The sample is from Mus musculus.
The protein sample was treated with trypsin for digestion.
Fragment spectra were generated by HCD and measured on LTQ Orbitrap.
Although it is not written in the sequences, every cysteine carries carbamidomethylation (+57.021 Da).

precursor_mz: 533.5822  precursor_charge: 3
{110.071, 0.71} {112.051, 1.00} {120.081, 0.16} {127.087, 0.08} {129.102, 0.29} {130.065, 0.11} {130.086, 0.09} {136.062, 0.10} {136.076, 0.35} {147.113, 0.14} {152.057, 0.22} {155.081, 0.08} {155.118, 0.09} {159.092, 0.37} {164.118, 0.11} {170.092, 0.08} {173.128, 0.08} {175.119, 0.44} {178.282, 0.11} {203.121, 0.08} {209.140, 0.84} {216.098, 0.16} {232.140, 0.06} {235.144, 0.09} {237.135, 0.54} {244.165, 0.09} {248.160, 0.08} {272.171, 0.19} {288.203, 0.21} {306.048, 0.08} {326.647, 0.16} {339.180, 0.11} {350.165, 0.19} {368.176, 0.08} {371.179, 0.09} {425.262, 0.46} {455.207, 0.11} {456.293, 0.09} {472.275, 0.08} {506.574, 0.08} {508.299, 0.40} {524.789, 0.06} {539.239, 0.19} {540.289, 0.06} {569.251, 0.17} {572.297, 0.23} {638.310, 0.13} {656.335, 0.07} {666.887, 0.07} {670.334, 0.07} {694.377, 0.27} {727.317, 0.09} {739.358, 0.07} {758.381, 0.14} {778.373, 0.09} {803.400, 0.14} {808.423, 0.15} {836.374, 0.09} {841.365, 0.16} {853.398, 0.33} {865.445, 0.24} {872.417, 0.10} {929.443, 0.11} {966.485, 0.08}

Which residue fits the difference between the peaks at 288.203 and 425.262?
The peaks are 137.059 apart, matching histidine (H) with residue mass 137.059.

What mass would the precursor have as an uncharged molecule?
M = (m/z − 1.00728) × 3 = 1597.725 Da.

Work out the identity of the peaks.
175.119 [y1 +R], 288.203 [y2 +I], 425.262 [y3 +H], 572.297 [y4 +M[+15.9949]], 758.381 [y5 +W], 872.417 [y6 +N], 929.443 [y7 +G], 237.135 [b2 +HV], 368.176 [b3 +M], 455.207 [b4 +S], 569.251 [b5 +N], 727.317 [b7 +TG], 841.365 [b8 +N], 508.299 [y4-64], 694.377 [y5-64], 371.179 [y5-17^2], 808.423 [y6-64], 865.445 [y7-64], 966.485 [y8-64], 350.165 [b3-18], 326.647 [b6-18^2], 209.140 [a2], 216.098 [internal NT], 110.071 [immonium H], 159.092 [immonium W]

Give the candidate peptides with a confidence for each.
HVMSNTGNWM[+15.9949]HIR - confident, 99%

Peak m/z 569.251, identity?
For m/z 569.251, the assignment is b5: the first 5 residues (HVMSN), charge 1+.

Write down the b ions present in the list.
b2, b3, b4, b5, b7 and b8.

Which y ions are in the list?
y1, y2, y3, y4, y5, y6 and y7.

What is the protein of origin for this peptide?
Nucleoporin NUP35 (Nup35, Q8R4R6), residues 201 to 213.